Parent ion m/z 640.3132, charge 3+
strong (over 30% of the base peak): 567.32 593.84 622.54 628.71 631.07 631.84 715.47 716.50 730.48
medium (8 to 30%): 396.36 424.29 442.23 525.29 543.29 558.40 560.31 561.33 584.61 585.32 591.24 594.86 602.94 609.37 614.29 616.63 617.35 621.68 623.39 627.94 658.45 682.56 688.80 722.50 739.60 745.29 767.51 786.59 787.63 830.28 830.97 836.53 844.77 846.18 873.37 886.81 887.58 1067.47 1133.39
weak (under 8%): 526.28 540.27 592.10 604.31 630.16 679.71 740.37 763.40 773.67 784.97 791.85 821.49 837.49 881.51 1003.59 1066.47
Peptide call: EVNVTDSN(deam)GDTAGGDLIIK
Match confidence: high, 85%
Modifications: deamidation on N8
Molecular formula: C79H131N21O34
Theoretical neutral mass: 1917.9167 Da
Precursor error: +0.5 ppm
Matched intensity: 54%
Order taken from the database: E1-V2, N3-V4, D6-S7, N8-T11, G14-K19
Ion assignments: b4-H2O (424.29), b4 (442.23), b5-H2O (525.29), b5 (543.29), b11-H2O²⁺ (558.40), b11²⁺ (567.32), b12-H2O²⁺ (593.84), b12²⁺ (602.94), b13-H2O²⁺ or y13-H2O²⁺ (622.54), b13²⁺ or y13²⁺ (631.07), y6 (658.45), y14²⁺ (688.80), y7 (715.47), y7 isotope (716.50), y15-H2O²⁺ (730.48), y15²⁺ (739.60), b7 (745.29), y8 (786.59), y8 isotope (787.63), b17-H2O²⁺ (821.49), y17²⁺ (846.18)

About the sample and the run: Species in the dataset: Bathymodiolus thermophilus and Bathymodiolus azoricus. Experimental condition: material: gill tissue. Protease for the digest: trypsin. MS2 resolution: low (0.5 m/z tolerance).